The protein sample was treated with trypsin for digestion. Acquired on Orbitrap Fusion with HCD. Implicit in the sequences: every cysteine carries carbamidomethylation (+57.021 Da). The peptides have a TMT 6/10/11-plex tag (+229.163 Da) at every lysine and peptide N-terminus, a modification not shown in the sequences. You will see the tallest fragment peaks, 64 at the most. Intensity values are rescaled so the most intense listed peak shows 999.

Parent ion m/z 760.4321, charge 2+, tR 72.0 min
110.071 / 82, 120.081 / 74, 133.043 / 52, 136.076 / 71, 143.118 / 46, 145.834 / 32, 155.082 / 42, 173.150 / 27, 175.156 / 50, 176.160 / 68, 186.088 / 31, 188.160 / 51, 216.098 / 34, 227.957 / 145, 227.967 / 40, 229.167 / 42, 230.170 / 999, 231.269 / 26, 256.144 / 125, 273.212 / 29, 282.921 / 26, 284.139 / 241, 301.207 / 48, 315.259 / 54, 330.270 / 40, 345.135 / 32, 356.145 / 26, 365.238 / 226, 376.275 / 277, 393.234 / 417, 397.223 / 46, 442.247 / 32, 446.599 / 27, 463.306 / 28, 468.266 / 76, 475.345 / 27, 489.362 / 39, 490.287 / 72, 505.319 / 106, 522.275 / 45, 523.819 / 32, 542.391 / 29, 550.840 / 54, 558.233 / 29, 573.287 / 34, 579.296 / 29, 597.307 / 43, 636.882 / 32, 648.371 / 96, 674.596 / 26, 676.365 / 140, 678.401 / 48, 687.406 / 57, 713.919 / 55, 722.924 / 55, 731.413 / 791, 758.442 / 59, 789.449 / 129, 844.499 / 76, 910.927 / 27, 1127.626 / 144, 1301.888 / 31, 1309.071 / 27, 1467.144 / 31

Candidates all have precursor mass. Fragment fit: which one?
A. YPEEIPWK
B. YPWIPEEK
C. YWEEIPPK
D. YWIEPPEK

(B)
b and y ions matched to peaks: 4 for A, 9 for B, 3 for C and 4 for D.

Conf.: 0.99
Annotated peaks: 136.076 is imm Y | 230.170 is intact tag | 256.144 is int(PW-CO) | 284.139 is int(PW) | 356.145 is int(PEE) | 365.238 is a1 | 376.275 is y1 | 393.234 is b1 | 397.223 is int(PWI) | 490.287 is b2 | 505.319 is y2 | 648.371 is a3 | 676.365 is b3 | 731.413 is y4 | 789.449 is b4 | 844.499 is y5 | 1127.626 is y7